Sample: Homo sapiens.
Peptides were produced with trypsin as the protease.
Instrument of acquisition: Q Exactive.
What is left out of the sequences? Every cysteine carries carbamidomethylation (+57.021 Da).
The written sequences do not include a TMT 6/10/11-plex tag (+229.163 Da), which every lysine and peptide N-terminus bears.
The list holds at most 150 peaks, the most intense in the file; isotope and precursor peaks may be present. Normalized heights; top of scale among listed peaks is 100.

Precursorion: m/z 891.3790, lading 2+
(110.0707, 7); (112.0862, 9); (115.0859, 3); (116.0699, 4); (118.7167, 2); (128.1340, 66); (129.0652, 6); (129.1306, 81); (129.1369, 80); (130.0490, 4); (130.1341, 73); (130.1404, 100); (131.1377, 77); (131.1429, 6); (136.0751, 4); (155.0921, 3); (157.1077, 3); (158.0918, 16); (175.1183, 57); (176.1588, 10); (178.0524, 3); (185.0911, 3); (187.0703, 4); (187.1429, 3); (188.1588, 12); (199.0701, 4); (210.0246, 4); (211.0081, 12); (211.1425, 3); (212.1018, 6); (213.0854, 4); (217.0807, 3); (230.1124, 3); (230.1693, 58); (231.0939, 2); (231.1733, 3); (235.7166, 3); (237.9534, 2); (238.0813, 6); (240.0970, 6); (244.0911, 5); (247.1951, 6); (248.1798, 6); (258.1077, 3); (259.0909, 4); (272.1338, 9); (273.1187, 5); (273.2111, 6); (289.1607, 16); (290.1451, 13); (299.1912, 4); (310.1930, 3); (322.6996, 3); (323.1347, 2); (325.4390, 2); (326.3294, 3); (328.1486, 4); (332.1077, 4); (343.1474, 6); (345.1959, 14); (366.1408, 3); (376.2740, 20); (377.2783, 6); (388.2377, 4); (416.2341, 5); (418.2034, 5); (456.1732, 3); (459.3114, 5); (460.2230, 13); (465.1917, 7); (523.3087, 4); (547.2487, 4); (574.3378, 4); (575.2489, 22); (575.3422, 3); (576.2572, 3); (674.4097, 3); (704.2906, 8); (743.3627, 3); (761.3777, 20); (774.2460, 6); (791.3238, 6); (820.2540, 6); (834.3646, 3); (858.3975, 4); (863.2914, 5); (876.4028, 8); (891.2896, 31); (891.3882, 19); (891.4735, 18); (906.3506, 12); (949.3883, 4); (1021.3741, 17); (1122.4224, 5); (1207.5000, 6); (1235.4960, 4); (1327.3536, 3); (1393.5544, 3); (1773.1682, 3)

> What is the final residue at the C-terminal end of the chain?
Arginine (R)

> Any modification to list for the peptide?
None to report.

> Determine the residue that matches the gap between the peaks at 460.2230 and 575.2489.
Between the peaks lies a gap of 115.0259, matching aspartate (D), for which the residue mass is 115.0269.

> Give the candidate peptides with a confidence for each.
DDDESDDTLEENR - 99%

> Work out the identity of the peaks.
175.1183 y1, 289.1607 y2, 418.2034 y3, 547.2487 y4, 761.3777 y6, 876.4028 y7, 1207.5000 y10, 345.1959 b1, 460.2230 b2, 575.2489 b3, 704.2906 b4, 791.3238 b5, 906.3506 b6, 1021.3741 b7, 1122.4224 b8, 1235.4960 b9, 157.1077 y1-H2O, 158.0918 y1-NH3, 272.1338 y2-NH3, 743.3627 y6-H2O, 858.3975 y7-H2O, 199.0701 internal-ES-H2O, 217.0807 internal-ES, 244.0911 internal-EN, 259.0909 internal-EE, 332.1077 internal-DES, 112.0862 immonium R-NH3, 230.1693 tag ion, 128.1340 reporter ion, 129.1306 reporter ion, 129.1369 reporter ion, 130.1341 reporter ion, 130.1404 reporter ion, 131.1377 reporter ion, 131.1429 reporter ion, 231.1733 tag ion isotope, 576.2572 b3 isotope